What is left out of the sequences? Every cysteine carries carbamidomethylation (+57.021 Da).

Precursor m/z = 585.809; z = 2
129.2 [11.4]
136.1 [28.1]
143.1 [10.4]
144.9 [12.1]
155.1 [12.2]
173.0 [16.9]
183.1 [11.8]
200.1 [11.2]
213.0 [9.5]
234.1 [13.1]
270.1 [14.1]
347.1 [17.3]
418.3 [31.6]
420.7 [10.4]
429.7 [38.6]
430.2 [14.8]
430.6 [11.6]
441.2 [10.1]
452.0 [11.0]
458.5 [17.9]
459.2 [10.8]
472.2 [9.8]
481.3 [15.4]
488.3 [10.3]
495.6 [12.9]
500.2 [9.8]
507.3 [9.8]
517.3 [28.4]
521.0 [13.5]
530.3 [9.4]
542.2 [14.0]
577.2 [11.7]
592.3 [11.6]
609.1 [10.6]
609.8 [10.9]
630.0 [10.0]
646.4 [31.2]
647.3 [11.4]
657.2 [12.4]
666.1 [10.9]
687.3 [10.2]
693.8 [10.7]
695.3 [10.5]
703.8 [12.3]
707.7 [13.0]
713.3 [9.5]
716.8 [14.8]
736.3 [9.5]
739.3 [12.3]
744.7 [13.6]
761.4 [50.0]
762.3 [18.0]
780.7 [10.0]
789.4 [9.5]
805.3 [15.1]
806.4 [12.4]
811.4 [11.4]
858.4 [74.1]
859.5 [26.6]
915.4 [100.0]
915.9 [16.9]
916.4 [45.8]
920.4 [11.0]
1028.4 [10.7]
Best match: AALGPDEVAATR - 99%
Mods: none | Chemical formula: C49H83N15O18 | Calculated mass: 1169.6041 Da | Matched intensity: 41% | Bond coverage: 8 of 11 | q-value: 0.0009 | Protein: Transketolase (Tery_0450, Q119B5) | Taxon: Trichodesmium erythraeum | Precursor neutral mass: 1169.603 Da | Cleavage: one end was not made by the enzyme | Residues whose order the peaks leave open: A10-R12
Peak annotations:
143.1: b_2
347.1: y_3
418.3: y_4
429.7: y_8(2+)
507.3: b_6-H2O
517.3: y_5
646.4: y_6
647.3: y_6 M+1
761.4: y_7
762.3: y_7 M+1
858.4: y_8
859.5: y_8 M+1
915.4: y_9
1028.4: y_10

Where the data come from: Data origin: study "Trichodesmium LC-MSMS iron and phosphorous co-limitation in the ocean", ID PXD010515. This one is from Trichodesmium erythraeum IMS101. Experimental condition: strain: IMS101. Digestion enzyme: trypsin. Acquisition instrument: Orbitrap Fusion. The fragment scans are low resolution (about ±0.5 m/z).